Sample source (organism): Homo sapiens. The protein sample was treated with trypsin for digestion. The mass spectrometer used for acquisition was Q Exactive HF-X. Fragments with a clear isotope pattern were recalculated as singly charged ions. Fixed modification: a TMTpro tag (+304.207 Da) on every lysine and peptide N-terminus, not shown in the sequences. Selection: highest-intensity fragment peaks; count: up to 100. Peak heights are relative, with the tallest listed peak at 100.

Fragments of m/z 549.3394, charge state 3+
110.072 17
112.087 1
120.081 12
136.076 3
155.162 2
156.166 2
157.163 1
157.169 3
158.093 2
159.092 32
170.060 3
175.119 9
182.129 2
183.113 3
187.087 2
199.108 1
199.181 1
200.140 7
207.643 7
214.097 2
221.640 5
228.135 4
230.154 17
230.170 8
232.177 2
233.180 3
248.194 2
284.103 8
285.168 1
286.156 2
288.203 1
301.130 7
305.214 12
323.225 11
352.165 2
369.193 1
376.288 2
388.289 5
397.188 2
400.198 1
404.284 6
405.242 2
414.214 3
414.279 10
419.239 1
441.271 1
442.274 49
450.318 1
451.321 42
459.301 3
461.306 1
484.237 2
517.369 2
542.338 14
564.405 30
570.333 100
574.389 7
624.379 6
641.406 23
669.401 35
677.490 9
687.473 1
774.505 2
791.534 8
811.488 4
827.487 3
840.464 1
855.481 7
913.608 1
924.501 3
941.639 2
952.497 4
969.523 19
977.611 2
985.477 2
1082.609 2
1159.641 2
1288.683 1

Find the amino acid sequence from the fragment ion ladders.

The 3+ precursor ion, m/z 549.3394, has neutral mass 1644.996 Da.

y series, read from the C-terminus, beginning at water plus a proton (19.018):
y1 451.321: +432.303 = K(+304.21)
y2 564.405: +113.084 = L/I
y3 677.490: +113.085 = L/I
y4 791.534: +114.044 = N
y5 977.611: +186.077 = W
Delta (MH+ - last y): 668.39 = a stretch that the mass alone does not identify

b ladder from the N-terminus, baseline proton = 1.007:
b1 442.274: +441.267 = H with the terminal +304.21
b2 570.333: +128.059 = Q
b3 669.401: +99.068 = V
b4 855.481: +186.080 = W
b5 969.523: +114.042 = N
b6 1082.609: +113.086 = L/I
Final b -> MH+ less water: 545.38 = a gap that fits K(+304.21) + L/I (order open)

The matched sequence, HQVWNLLK, has a theoretical mass of 1644.996 Da. The mass differences alone cannot distinguish L from I.

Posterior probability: 99%
Ions assigned:
110.072 imm. H
159.092 imm. W
200.140 internal QV-CO
221.640 b1++
228.135 internal QV
286.156 internal VW
301.130 internal WN
305.214 tag ion
400.198 internal VWN
414.214 internal QVW
414.279 a1+
419.239 b4-H2O++
442.274 b1+
451.321 y1+
542.338 a2+
564.405 y2+
570.333 b2+
641.406 a3+
669.401 b3+
677.490 y3+
774.505 y4-NH3+
791.534 y4+
827.487 a4+
855.481 b4+
952.497 b5-NH3+
969.523 b5+
977.611 y5+
1082.609 b6+